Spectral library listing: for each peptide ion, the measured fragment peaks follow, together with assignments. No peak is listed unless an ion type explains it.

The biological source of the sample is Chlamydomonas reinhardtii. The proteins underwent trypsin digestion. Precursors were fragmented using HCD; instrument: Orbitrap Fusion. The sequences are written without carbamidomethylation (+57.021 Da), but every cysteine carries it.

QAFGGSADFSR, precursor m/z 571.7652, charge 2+
562.759;100 "p-18^2"
796.359;78 "y8"
943.427;76 "y9"
739.336;46 "y7"
409.219;41 "y3"
120.081;34 "imm F"
200.103;25 "b2"
182.092;22 "b2-18"
347.171;21 "b3"
682.316;16 "y6"
330.144;13 "b3-17"
524.245;13 "y4"
172.108;12 "a2"
595.282;12 "y5"
472.217;12 "y9^2"
387.166;10 "b4-17"
262.151;10 "y2"
Confidence: 0.99

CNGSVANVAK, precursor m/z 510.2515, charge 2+
502.297;100 "y5"
745.419;93 "y8"
501.245;81 "p-18^2"
501.737;62 "p-17^2"
133.043;56 "a1"
275.080;55 "b2"
218.150;54 "y2"
601.367;41 "y6"
258.054;37 "b2-17"
129.102;35 "y1-18"
147.113;30 "y1"
572.213;30 "b6-17"
402.108;27 "b4-17"
688.399;26 "y7"
431.261;26 "y4"
Confidence: 0.99

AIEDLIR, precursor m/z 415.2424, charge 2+
645.356;100 "y5"
157.134;87 "a2"
401.286;24 "y3"
516.314;23 "y4"
175.119;20 "y1"
158.092;12 "y1-17"
185.128;11 "b2"
627.345;11 "y5-18"
358.160;7 "int. IED"
271.176;5 "y2-17"
758.441;4 "y6"
288.203;3 "y2"
Confidence: 0.99

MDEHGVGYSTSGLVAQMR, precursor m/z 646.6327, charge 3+
505.255;100 "y4"
604.323;83 "y5"
774.428;49 "y7"
434.217;28 "y3"
861.464;27 "y8"
717.409;26 "y6"
136.076;20 "imm Y"
175.119;18 "y1"
726.287;17 "b7"
889.350;16 "b8"
1221.484;11 "b12"
1203.473;11 "b12-18"
669.266;10 "b6"
958.373;10 "b9-18"
962.508;9 "y9"
189.087;8 "int. ST"
Confidence: 0.99